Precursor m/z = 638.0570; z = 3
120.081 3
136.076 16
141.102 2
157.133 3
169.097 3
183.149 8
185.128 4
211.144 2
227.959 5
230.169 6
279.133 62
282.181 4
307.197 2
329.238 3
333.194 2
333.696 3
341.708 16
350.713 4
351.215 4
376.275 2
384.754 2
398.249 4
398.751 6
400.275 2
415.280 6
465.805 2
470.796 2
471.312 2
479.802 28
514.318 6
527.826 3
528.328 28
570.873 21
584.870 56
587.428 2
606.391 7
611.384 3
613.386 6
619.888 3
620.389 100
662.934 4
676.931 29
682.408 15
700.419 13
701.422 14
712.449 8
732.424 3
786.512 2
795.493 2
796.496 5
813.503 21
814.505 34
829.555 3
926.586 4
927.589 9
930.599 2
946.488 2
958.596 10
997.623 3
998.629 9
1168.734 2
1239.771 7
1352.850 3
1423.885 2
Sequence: [TMT6plex]-K[TMT6plex]LEEPIALAPIPY
Probability correct: 99%
Error: +0.3 ppm
Explained intensity: 62%
Backbone bonds with an ion: 9 of 12
Source protein: Large ribosomal subunit protein eL21 (RpL21, Q9V9M7)
Taxon: Drosophila melanogaster
Measured neutral mass: 1911.149 Da
Stretches of unproven order: L2-E3, P10-I11, P12-Y13
Marked peaks: Y immonium (136.076); int(AP-CO) (141.102); int(IA-CO) (157.133); int(AP) (169.097); int(PI-CO) (183.149); int(IA) (185.128); int(PI) (211.144); tag ion (230.169); y2 (279.133); int(PIA) (282.181); b3^2 (415.280); b4-H2O^2 (470.796); b4^2 (479.802); b5^2 (528.328); b6^2 (584.870); b1 (587.428); b7-H2O^2 (611.384); b7^2 (620.389); b8^2 (676.931); b9^2 (712.449); b3 (829.555); a4 (930.599); b4 (958.596); b6 (1168.734); b7 (1239.771); b8 (1352.850); b9 (1423.885)

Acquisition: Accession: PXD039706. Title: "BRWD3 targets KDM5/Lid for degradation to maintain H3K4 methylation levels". The sample material stems from Drosophila melanogaster. Experimental condition: material: embryos; time: 18-24 h after egg laying; extract: anti-HA immunoprecipitation; mixed conditions: BRWD3-HA IP and Oregon-R control IP, 3 replicates each. Proteolytic enzyme: trypsin. Precursors were fragmented using HCD; instrument: Orbitrap Fusion.